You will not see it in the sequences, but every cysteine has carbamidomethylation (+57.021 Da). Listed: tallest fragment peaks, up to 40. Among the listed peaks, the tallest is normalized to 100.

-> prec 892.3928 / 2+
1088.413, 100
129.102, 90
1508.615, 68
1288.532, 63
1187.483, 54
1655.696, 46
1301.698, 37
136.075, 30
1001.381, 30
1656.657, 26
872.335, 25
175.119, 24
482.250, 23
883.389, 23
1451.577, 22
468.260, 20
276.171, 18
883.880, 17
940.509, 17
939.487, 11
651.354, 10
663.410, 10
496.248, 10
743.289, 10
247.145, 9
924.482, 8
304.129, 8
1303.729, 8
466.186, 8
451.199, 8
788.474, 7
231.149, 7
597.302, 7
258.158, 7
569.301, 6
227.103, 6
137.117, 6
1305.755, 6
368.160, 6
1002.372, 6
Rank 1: KFGYTVSEENYMCR
Certainty: 0.99
Next best: none close
Elemental formula: C77H114N20O25S2 | Order not shown by the fragments: N10-Y11, M12-C13
Assignments: 136.075 [imm(Y)]; 175.119 [y1]; 258.158 [b2-H2O]; 276.171 [b2]; 368.160 [int(FGY)]; 466.186 [y3]; 468.260 [a4]; 496.248 [b4]; 597.302 [b5]; 743.289 [y5]; 872.335 [y6]; 883.389 [precursor-H2O^2]; 883.880 [precursor-NH3^2]; 1001.381 [y7]; 1088.413 [y8]; 1187.483 [y9]; 1288.532 [y10]; 1451.577 [y11]; 1508.615 [y12]; 1655.696 [y13]

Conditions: Organism of origin: Homo sapiens. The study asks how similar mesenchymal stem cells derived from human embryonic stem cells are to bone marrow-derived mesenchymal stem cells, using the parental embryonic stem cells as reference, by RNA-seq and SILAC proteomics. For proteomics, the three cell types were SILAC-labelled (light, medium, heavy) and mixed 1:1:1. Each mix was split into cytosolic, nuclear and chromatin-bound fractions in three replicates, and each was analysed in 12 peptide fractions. Sample details: material: cultured cells; method: SILAC triplex (light, medium, heavy), Q Exactive HCD DDA; mixed cell types: embryonic stem cells, embryonic stem cell-derived MSC, bone marrow-derived MSC; extract: nuclear protein fraction; fraction: 6. The protease used was trypsin. Peptides were fragmented with HCD.